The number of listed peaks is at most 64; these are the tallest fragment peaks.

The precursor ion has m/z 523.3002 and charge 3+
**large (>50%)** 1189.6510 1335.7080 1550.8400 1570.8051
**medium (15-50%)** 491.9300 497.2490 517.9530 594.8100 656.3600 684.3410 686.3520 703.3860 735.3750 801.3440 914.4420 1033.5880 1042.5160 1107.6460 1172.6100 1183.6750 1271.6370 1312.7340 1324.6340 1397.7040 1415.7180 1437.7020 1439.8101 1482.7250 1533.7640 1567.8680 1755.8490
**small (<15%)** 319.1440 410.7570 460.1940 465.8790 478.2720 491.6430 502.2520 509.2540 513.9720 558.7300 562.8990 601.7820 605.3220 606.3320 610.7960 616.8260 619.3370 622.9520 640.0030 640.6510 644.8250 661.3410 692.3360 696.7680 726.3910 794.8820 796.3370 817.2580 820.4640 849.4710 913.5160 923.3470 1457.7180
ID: QKQNRPIPQW(+3.99)IR
Posterior probability: 85%
Mods: oxidation to kynurenine on W10
Elemental formula: C69H114N24O18
Explained intensity: 19%
Bonds covered: 7 of 11
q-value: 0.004
Observed mass: 1566.879 Da
Peak identities:
m/z 703.39: y5
m/z 1439.81: y11
m/z 1567.87: p
m/z 656.36: y10^2+
m/z 735.38: b6-NH3
m/z 686.35: y5-NH3
m/z 1183.68: y9
m/z 606.33: y4
m/z 913.52: y7
m/z 478.27: y3

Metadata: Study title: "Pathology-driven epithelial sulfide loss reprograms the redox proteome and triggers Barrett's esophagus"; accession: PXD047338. Origin (species): Homo sapiens. Sample details: material: esophageal biopsy. Enzyme used for proteolysis: trypsin. The mass spectrometer used for acquisition was timsTOF Pro 2.